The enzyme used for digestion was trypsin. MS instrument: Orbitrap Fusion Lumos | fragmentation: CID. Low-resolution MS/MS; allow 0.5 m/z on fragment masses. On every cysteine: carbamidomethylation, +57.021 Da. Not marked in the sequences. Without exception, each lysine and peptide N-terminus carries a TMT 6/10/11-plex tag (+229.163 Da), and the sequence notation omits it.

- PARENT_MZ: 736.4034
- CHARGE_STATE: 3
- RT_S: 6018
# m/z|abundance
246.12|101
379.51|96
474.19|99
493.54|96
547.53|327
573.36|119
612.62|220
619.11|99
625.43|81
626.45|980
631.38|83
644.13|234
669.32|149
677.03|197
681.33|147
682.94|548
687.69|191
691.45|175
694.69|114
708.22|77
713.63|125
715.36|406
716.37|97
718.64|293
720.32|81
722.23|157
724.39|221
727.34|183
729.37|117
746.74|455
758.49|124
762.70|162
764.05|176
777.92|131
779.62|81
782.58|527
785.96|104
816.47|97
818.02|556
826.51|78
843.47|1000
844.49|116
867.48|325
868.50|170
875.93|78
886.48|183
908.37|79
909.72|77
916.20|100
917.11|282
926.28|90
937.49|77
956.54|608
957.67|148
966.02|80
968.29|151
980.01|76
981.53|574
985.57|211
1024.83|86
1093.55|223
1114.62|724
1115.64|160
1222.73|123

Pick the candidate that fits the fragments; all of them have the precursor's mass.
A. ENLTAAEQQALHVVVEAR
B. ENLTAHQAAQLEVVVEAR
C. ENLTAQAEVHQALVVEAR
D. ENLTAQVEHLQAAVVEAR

D, which is ENLTAQVEHLQAAVVEAR. Matched b and y ion counts: 10 for A, 10 for B, 13 for C and 23 for D.

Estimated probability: 99%
Fragment matches: 246.12 = y2, 474.19 = y4, 547.53 = y10 2+, 573.36 = y5, 626.45 = b9 2+, 669.32 = b4-H2O, 682.94 = b10 2+, 715.36 = y7, 716.37 = y7 isotope, 746.74 = b11 2+, 758.49 = b5, 782.58 = b12 2+, 818.02 = b13 2+, 826.51 = y8-NH3, 843.47 = y8, 844.49 = y8 isotope, 867.48 = b14 2+, 886.48 = b6, 917.11 = b15 2+, 956.54 = y9, 957.67 = y9 isotope, 981.53 = b16 2+, 985.57 = b7, 1093.55 = y10, 1114.62 = b8, 1115.64 = b8 isotope, 1222.73 = y11